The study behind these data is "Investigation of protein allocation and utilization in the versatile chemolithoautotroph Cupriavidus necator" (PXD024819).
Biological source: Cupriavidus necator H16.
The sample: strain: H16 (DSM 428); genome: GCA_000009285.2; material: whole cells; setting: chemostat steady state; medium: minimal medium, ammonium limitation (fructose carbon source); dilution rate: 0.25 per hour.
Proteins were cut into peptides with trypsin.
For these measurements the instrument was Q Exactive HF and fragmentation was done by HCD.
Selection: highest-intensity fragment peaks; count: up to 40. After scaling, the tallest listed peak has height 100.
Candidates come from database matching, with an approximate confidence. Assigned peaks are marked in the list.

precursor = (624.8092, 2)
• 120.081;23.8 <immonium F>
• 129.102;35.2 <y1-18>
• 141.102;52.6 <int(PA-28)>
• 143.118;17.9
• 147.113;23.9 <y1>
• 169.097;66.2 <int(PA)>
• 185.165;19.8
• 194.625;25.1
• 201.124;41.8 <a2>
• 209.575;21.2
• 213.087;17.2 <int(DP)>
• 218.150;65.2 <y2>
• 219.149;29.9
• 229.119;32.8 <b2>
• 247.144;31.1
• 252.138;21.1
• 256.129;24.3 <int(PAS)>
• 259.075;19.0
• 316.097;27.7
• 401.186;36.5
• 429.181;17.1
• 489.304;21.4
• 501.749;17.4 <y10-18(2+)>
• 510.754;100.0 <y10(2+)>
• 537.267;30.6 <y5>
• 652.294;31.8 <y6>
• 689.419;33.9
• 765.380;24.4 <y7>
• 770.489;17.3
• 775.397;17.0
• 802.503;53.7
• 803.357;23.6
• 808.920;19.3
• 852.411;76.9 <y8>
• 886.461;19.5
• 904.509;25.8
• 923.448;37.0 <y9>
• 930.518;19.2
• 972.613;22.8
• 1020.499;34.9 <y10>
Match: IDPASIDFGN[Deamidated]AK (very strong)
Molecular formula: C55H85N13O20; Calculated monoisotopic mass: 1247.6034 Da; Precursor error: +0.4 ppm; Share of listed intensity explained: 58%; Cleavages seen: 8 of 11; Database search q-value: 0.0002; Species: Cupriavidus necator; Precursor neutral mass: 1247.604 Da